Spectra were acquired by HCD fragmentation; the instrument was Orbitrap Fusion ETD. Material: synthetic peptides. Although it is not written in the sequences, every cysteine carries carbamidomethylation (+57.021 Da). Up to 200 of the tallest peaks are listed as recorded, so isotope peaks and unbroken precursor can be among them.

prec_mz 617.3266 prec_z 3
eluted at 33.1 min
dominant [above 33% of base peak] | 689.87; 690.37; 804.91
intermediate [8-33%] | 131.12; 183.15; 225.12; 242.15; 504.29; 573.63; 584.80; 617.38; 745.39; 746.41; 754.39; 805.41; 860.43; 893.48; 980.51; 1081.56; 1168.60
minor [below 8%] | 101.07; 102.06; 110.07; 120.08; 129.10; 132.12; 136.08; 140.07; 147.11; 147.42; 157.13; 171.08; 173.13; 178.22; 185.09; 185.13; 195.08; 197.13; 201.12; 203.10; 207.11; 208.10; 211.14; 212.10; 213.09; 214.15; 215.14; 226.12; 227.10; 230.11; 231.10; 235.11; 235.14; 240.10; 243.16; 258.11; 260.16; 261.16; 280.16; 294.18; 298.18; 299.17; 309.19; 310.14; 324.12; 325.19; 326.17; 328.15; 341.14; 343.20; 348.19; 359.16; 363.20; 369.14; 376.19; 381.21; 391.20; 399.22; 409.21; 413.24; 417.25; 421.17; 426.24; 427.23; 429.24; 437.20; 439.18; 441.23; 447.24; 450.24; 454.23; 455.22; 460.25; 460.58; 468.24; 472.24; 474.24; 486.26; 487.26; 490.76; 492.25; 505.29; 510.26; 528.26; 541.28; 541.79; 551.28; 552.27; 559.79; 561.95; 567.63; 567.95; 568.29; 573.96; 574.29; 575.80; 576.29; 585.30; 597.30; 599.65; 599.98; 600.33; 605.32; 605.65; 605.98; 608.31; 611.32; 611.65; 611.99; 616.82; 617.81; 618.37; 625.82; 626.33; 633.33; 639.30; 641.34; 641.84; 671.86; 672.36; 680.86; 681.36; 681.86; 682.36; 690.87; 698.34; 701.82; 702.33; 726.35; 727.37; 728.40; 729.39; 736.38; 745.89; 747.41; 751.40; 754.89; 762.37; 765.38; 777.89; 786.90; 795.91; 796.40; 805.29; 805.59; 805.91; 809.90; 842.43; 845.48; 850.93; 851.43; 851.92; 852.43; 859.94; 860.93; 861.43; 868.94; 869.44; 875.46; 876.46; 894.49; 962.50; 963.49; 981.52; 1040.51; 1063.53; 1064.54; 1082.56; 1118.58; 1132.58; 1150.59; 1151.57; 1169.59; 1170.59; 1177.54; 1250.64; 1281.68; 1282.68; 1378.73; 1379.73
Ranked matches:
1. LQTEPLSTSFEISRNK (0.99)
Modifications: none; Monoisotopic mass: 1848.9581 Da; Precursor error: -0.1 ppm; Explained intensity: 78%; Backbone bonds with an ion: 15 of 15; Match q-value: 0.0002; Observed mass: 1848.958 Da
Marked peaks:
147.11 → y1
261.16 → y2
417.25 → y3
504.29 → y4
309.19 → y5²⁺
746.41 → y6
893.48 → y7
447.24 → y7²⁺
980.51 → y8
490.76 → y8²⁺
1081.56 → y9
541.28 → y9²⁺
1168.60 → y10
584.80 → y10²⁺
1281.68 → y11
641.34 → y11²⁺
1378.73 → y12
689.87 → y12²⁺
754.39 → y13²⁺
804.91 → y14²⁺
868.94 → y15²⁺
242.15 → b2
343.20 → b3
472.24 → b4
129.10 → y1-H2O
728.40 → y6-H2O
729.39 → y6-NH3
962.50 → y8-H2O
963.49 → y8-NH3
1064.54 → y9-NH3
1150.59 → y10-H2O
1151.57 → y10-NH3
575.80 → y10-H2O²⁺
680.86 → y12-H2O²⁺
745.39 → y13-H2O²⁺
795.91 → y14-H2O²⁺
859.94 → y15-H2O²⁺
860.43 → y15-NH3²⁺
225.12 → b2-NH3
325.19 → b3-H2O
326.17 → b3-NH3
454.23 → b4-H2O
455.22 → b4-NH3
551.28 → b5-H2O
552.27 → b5-NH3
751.40 → b7-H2O
786.90 → b14-NH3²⁺
214.15 → a2
611.32 → p-H2O³⁺
173.13 → internal LS-CO
183.15 → internal PL-CO
201.12 → internal LS
203.10 → internal TE-CO
207.11 → internal SF-CO
211.14 → internal PL
212.10 → internal QT-H2O
213.09 → internal TE-H2O
227.10 → internal EP
230.11 → internal QT
231.10 → internal TE
235.11 → internal SF
280.16 → internal PLS-H2O
298.18 → internal PLS
310.14 → internal TEP-H2O
328.15 → internal TEP
341.14 → internal QTE-H2O
359.16 → internal QTE
399.22 → internal PLST
441.23 → internal TEPL
486.26 → internal PLSTS
633.33 → internal PLSTSF
101.07 → immonium Q
102.06 → immonium E
120.08 → immonium F
226.12 → b2-NH3 iso1
243.16 → b2 iso1
505.29 → y4 iso1
541.79 → y9²⁺ iso1
576.29 → y10-H2O²⁺ iso1
585.30 → y10²⁺ iso1
611.65 → p-H2O³⁺ iso1
611.99 → p-H2O³⁺ iso2
641.84 → y11²⁺ iso1
681.36 → y12-H2O²⁺ iso1
681.86 → y12-H2O²⁺ iso2
682.36 → y12-H2O²⁺ iso3
690.37 → y12²⁺ iso1
690.87 → y12²⁺ iso2
745.89 → y13-H2O²⁺ iso1
747.41 → y6 iso1
754.89 → y13²⁺ iso1
796.40 → y14-H2O²⁺ iso1
805.41 → y14²⁺ iso1
805.91 → y14²⁺ iso2
860.93 → y15-NH3²⁺ iso1
861.43 → y15-NH3²⁺ iso2
869.44 → y15²⁺ iso1
894.49 → y7 iso1
981.52 → y8 iso1
1082.56 → y9 iso1
1169.59 → y10 iso1
1170.59 → y10 iso2
1282.68 → y11 iso1
1379.73 → y12 iso1